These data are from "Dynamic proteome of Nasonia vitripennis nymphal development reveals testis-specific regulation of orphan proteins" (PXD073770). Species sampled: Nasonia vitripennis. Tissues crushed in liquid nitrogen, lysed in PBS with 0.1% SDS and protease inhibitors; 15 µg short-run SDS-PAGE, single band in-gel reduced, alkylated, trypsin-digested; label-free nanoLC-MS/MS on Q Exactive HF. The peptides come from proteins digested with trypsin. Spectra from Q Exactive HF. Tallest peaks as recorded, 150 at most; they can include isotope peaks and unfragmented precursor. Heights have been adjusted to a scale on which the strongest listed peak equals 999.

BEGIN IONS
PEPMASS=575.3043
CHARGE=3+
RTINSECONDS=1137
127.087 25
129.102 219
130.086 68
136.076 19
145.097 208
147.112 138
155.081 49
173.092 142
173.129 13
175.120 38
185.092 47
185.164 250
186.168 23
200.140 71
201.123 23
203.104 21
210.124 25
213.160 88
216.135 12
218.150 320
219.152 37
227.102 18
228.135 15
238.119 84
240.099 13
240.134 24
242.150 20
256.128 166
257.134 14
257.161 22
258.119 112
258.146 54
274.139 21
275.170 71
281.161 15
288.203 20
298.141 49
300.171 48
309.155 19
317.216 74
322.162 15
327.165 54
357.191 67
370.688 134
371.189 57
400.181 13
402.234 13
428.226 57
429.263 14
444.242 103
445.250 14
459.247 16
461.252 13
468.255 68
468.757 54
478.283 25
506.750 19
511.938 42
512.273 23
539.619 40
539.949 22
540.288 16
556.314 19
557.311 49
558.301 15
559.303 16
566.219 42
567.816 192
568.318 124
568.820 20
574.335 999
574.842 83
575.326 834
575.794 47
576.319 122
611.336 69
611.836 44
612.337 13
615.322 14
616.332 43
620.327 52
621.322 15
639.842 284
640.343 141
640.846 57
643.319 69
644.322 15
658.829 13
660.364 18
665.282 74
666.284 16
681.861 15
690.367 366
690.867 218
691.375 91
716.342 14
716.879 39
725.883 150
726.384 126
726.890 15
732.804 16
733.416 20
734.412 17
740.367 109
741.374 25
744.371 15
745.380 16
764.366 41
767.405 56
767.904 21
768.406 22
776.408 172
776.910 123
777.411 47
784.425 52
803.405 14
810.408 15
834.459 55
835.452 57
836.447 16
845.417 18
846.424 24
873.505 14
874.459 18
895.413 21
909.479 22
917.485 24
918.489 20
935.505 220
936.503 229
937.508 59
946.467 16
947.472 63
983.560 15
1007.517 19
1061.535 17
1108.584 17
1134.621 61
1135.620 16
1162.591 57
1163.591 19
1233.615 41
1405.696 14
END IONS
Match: ATTATGSPPRPATAPEAK - almost certain
Mods: none; Elemental formula: C73H122N22O26; Theoretical neutral mass: 1722.8901 Da; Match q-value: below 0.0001; Neutral mass: 1722.891 Da; Residues whose order the peaks leave open: A1-T2, P8-R10, P11-A12, P15-E16
Peak labels: 690.37 [y14++]; 218.15 [y2]; 639.84 [y13++]; 129.10 [y1-H2O]; 690.87 [y14++ 13C]; 145.10 [a2]; 567.82 [y11++]; 776.41 [y16++]; 256.13 [b3-H2O]; 725.88 [y15++]; 173.09 [b2]; 640.34 [y13++ 13C]; 147.11 [y1]; 726.38 [y15++ 13C]; 568.32 [y11++ 13C]; 776.91 [y16++ 13C]; 444.24 [y4]; 200.14 [y2-H2O]; 611.34 [y12++]; 130.09 [y1-NH3]; 1134.62 [y11]; 640.85 [y13++ 13C2]; 258.15 [y5++]; 327.17 [b4-H2O]; 784.43 [y8]; 155.08 [b2-H2O]; 298.14 [internal APE]; 777.41 [y16++ 13C2]; 185.09 [internal SP]; 611.84 [y12++ 13C]; 616.33 [y6]; 716.88 [y15-H2O++]; 219.15 [y2 13C]; 201.12 [y2-NH3]; 203.10 [internal TT]; 274.14 [b3]; 568.82 [y11++ 13C2]; 227.10 [internal PE]; 1108.58 [b12]; 559.30 [y11-NH3++]; 1135.62 [y11 13C]; 681.86 [y14-NH3++]; 726.89 [y15++ 13C2]; 257.13 [b3-H2O 13C]; 445.25 [y4 13C]; 612.34 [y12++ 13C2]